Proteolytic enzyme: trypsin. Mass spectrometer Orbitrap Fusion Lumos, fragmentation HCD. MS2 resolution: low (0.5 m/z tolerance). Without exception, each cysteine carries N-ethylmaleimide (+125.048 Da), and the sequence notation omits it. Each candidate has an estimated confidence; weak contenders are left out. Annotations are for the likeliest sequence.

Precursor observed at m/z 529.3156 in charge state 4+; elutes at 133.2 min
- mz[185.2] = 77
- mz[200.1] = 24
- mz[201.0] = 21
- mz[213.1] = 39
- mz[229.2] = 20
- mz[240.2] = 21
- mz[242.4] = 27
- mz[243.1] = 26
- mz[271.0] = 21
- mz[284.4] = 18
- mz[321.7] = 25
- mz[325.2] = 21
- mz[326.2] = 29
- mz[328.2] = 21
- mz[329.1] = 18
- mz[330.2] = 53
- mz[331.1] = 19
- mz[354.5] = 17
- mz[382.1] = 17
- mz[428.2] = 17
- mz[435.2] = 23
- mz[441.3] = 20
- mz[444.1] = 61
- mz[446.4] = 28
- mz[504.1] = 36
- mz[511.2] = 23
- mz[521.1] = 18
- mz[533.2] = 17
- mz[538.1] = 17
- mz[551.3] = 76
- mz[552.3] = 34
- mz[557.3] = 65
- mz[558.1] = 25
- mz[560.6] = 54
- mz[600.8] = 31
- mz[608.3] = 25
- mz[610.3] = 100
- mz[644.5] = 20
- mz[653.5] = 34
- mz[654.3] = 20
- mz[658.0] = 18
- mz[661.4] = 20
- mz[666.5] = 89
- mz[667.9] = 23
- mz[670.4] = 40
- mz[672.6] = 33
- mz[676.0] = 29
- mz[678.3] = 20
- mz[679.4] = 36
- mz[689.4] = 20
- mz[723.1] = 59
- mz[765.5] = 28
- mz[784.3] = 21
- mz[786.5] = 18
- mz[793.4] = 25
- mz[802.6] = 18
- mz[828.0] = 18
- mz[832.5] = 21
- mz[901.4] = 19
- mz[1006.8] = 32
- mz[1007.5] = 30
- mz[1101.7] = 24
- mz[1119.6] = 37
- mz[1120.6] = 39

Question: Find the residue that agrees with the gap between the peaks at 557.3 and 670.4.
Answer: Gap: 113.1 | Match: leucine or isoleucine (L/I) | Residue mass: 113.1

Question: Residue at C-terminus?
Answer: Lysine [K].

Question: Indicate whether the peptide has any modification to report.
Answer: None to report.

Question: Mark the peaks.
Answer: 284.4 -> y2 +HK, 551.3 -> y5 +PLG, 679.4 -> y6 +K, 446.4 -> y8++ +VL, 1006.8 -> y9 +D, 504.1 -> y9++, 1119.6 -> y10 +L, 560.6 -> y10++, 610.3 -> y11++ +V, 666.5 -> y12++ +I, 723.1 -> y13++ +L, 1007.5 -> y17++, 330.2 -> b2 +TC, 444.1 -> b3 +N, 557.3 -> b4 +L, 670.4 -> b5 +I, 765.5 -> b6-H2O, 552.3 -> y5 isotope, 558.1 -> b4 isotope

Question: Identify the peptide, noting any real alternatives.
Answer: TCNLILIVLDVLKPLGHK (99%)

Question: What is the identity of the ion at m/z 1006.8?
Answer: Ion y9 is the peak at m/z 1006.8: the last 9 residues (DVLKPLGHK), charge 1+.